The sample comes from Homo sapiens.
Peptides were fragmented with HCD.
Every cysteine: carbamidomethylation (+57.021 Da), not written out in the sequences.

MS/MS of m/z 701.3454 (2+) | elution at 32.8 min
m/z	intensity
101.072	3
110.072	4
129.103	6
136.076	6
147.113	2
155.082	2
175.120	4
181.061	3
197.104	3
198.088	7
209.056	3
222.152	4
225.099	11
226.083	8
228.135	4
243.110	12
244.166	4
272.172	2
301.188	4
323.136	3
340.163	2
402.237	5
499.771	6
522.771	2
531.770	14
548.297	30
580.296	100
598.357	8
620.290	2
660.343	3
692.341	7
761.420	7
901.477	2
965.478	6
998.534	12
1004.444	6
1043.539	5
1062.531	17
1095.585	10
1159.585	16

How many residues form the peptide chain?
13 amino acid residues.

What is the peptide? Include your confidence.
QNPPGM(+15.99)YPVTGPK [99%]

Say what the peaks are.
{"580.30": "y11(2+)", "548.30": "y11-CH4SO(2+)", "1062.53": "y10", "1159.59": "y11", "531.77": "y10(2+)", "243.11": "b2", "998.53": "y10-CH4SO", "225.10": "b2-H2O", "1095.59": "y11-CH4SO", "226.08": "b2-NH3", "598.36": "y6", "692.34": "prec-H2O(2+)", "761.42": "y7", "499.77": "y10-CH4SO(2+)", "129.10": "y1-H2O", "965.48": "y9", "136.08": "immonium Y", "402.24": "y4", "301.19": "y3", "244.17": "y2", "101.07": "a1", "323.14": "b3-NH3", "340.16": "b3", "147.11": "y1", "901.48": "y9-CH4SO", "155.08": "internal-PG"}

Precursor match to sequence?
Expected m/z 701.3452; deviation +0.3 ppm.

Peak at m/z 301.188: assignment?
The peak at m/z 301.188 is assigned to y3, which represents the last 3 residues (GPK), charge 1+.